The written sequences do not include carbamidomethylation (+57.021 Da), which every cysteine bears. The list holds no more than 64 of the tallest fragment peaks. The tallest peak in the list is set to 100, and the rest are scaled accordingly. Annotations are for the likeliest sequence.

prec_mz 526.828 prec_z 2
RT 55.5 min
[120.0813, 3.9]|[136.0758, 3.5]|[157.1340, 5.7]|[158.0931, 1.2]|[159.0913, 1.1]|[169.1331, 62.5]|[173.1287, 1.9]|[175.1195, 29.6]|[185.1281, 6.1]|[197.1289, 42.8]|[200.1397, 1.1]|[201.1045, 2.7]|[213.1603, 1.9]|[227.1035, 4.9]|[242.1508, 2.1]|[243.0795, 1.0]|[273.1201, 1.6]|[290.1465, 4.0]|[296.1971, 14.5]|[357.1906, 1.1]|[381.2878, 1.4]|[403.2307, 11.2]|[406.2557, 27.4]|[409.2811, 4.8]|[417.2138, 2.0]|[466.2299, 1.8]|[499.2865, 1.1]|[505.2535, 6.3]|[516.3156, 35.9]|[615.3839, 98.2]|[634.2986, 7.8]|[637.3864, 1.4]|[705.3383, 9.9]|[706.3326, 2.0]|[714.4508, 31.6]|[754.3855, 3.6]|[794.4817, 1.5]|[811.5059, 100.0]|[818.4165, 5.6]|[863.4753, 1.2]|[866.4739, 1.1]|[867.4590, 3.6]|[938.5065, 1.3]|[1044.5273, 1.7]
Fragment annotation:
158.09: y(1)-NH3
169.13: internal-PV-CO
175.12: y(1)
197.13: internal-PV
213.16: internal-VL
242.15: b(3)
273.12: y(2)-NH3
290.15: y(2)
296.20: internal-PVV
403.23: y(3)
406.26: y(7)++
409.28: internal-IPVV
499.29: y(4)-NH3
516.32: y(4)
615.38: y(5)
714.45: y(6)
794.48: y(7)-NH3
811.51: y(7)
Proposed peptide: AGIPVVLIDR
Conf.: 99%
Other candidates: none found
Elemental formula: C48H85N13O13; Calculated monoisotopic mass: 1051.6390 Da; Bond coverage: 7 of 9; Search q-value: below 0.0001; Species: Brucella abortus; Order taken from the database: A1-I3

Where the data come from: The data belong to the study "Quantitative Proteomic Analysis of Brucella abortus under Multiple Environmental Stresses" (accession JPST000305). The sample was sourced from Brucella abortus. Experimental condition: strain: 104-M; material: cells. enzyme=trypsin. Data acquired on Q Exactive.